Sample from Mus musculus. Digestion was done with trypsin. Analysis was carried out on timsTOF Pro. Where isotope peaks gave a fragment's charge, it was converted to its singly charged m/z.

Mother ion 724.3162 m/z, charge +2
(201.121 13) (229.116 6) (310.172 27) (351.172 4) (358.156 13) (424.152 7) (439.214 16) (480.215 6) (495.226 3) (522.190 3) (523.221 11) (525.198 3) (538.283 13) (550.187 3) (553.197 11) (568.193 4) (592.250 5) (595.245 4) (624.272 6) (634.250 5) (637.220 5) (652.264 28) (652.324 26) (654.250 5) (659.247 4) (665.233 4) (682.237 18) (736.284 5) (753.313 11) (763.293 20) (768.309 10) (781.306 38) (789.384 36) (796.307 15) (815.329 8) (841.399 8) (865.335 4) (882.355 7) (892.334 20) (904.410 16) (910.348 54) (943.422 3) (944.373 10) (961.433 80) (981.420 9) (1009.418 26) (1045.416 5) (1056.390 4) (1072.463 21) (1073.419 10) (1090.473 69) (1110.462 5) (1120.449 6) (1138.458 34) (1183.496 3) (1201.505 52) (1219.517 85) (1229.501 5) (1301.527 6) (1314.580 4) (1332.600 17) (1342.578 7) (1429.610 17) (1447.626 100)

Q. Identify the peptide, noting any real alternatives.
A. DIEEGDHNVEYK (secure, 99%)

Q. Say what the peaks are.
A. {"a2+": 201.12, "b2+": 229.12, "y2+": 310.17, "b3+": 358.16, "GDHN internal": 424.15, "y3+": 439.21, "HNVE internal": 480.22, "y4+": 538.28, "y5+": 652.32, "b6+": 659.25, "a7+": 768.31, "y6+": 789.38, "b7+": 796.31, "a8+": 882.36, "b8-H2O+": 892.33, "y7+": 904.41, "b8+": 910.35, "y8-H2O+": 943.42, "y8+": 961.43, "a9+": 981.42, "b9+": 1009.42, "y9-H2O+": 1072.46, "y9+": 1090.47, "a10+": 1110.46, "b10-H2O+": 1120.45, "b10+": 1138.46, "y10-H2O+": 1201.51, "y10+": 1219.52, "b11+": 1301.53, "y11-H2O+": 1314.58, "y11+": 1332.60, "parent+": 1447.63}

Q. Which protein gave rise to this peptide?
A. Four and a half LIM domains 4 (Fhl4, Q8CDC8), residues 106 to 117.

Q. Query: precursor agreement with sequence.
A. Theory gives m/z 724.3204; the error is then -5.8 ppm.

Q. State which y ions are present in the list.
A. y2, y3, y4, y5, y6, y7, y8, y9, y10 and y11.